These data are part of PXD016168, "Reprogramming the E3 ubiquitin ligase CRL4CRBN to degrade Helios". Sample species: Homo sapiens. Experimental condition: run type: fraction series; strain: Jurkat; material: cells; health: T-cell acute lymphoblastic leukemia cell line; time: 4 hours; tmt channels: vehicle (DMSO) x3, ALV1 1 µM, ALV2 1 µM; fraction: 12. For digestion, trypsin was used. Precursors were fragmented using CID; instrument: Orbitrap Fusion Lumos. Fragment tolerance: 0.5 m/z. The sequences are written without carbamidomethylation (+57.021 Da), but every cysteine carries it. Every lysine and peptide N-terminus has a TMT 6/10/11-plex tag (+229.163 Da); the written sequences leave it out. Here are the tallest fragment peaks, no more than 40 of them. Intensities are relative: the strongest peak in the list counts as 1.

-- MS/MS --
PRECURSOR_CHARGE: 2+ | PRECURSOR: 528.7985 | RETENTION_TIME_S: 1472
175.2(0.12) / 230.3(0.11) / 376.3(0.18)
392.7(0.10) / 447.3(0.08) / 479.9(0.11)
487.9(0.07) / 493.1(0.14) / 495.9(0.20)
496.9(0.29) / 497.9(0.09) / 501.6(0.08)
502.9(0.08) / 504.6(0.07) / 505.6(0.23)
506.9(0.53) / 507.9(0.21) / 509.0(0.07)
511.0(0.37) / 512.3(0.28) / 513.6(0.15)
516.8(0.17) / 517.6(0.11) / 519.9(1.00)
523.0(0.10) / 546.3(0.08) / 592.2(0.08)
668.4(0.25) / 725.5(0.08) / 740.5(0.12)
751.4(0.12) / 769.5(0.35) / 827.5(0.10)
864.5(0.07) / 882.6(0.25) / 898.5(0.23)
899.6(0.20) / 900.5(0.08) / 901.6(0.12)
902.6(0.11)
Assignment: SSTYTLR, probability 0.90
Molecular formula: C43[13C]4H78N11[15N]O15; Intensity explained: 34%
Peak identities: 175.2 is y1+, 376.3 is a2+, 519.9 is prec-H2O++, 668.4 is b4+, 740.5 is y6+, 751.4 is b5-H2O+, 769.5 is b5+, 864.5 is b6-H2O+, 882.6 is b6+